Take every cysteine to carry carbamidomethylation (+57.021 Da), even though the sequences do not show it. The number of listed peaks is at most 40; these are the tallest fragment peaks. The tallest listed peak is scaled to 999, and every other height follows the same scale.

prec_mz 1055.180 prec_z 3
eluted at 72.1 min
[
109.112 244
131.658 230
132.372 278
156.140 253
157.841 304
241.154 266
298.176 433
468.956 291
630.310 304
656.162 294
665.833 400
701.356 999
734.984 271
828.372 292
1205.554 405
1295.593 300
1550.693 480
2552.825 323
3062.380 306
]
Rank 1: (+26.02)-TLGLYGKDQQEAALVDMVNDGVEDLRCK
Confidence: long shot, 35%
Lower-ranked matches: none
Fragment assignments:
- b13++, 701.356
- y13, 1550.693
- b3, 298.176
- y10, 1205.554
- b12++, 665.833
- b11++, 630.310
- b2, 241.154

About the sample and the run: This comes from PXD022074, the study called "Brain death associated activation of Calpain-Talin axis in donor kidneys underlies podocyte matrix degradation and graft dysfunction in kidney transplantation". The analysed material came from Homo sapiens. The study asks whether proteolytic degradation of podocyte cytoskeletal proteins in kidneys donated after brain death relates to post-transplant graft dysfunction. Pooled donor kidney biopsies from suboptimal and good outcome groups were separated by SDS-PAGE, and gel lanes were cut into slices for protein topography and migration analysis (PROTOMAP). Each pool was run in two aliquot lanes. The proteins had been digested by trypsin. Measurements were performed with Q Exactive HF as the instrument.